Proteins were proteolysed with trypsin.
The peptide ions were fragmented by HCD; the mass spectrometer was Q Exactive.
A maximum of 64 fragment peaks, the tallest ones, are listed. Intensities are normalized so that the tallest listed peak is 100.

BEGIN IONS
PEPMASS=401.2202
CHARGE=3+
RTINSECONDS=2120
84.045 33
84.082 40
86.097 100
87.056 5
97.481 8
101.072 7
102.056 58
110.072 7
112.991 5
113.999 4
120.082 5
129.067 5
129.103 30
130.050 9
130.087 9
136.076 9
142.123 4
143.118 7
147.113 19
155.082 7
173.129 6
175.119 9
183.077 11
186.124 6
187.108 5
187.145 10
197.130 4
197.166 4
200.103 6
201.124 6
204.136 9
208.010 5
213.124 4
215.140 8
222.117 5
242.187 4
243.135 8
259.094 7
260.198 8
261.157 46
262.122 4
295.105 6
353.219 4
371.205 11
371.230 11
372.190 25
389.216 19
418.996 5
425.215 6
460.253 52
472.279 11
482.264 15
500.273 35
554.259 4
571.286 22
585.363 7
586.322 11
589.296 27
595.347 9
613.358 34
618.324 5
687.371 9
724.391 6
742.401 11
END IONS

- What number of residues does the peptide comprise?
  11 amino acid residues.

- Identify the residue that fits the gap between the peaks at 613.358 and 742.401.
  It works out to 129.043, which fits glutamate (E) (residue mass 129.043).

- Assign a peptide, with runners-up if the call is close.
  KLEELEAQGGK
Estimated probability: 99%

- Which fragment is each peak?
  imm E-H2O (84.045) | imm K-NH3 (84.082) | imm L/I (86.097) | imm Q (101.072) | imm E (102.056) | y1-H2O (129.103) | y1-NH3 (130.087) | y1 (147.113) | y2-H2O (186.124) | y2-NH3 (187.108) | int AQ (200.103) | y2 (204.136) | int LE-CO (215.140) | y5-NH3^2+ (222.117) | b2 (242.187) | int LE (243.135) | int EE (259.094) | y3 (261.157) | b3-H2O (353.219) | y4-H2O (371.205) | b3 (371.230) | y4-NH3 (372.190) | y4 (389.216) | y5 (460.253) | a4 (472.279) | b4-H2O (482.264) | b4 (500.273) | y6-H2O (571.286) | a5 (585.363) | y6 (589.296) | b5-H2O (595.347) | b5 (613.358) | b6-H2O (724.391) | b6 (742.401)